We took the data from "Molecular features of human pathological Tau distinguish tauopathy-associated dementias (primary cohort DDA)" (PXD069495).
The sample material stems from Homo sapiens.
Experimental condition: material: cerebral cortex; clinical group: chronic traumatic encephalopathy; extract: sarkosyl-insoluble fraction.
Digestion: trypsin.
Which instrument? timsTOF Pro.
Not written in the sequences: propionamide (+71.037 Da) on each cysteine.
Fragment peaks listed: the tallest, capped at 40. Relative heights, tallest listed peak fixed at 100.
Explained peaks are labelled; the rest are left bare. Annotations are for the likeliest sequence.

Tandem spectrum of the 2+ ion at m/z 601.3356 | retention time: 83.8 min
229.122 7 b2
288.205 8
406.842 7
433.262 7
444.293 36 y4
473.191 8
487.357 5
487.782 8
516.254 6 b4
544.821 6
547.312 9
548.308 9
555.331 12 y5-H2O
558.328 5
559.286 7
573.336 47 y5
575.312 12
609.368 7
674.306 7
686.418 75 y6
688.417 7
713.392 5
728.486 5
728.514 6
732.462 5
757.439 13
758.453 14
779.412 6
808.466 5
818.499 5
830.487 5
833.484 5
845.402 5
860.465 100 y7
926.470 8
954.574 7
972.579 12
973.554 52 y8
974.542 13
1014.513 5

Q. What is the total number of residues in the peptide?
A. It has 10 residues.

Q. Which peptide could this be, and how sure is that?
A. DLLCLEGLVR
P(correct): 0.99

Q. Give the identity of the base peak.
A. m/z 860.465 is y7: the last 7 residues (CLEGLVR), charge 1+.

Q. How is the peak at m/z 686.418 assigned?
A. The ion at m/z 686.418 is y6, corresponding to the last 6 residues (LEGLVR), charge 1+.

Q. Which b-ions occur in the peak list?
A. b2 and b4.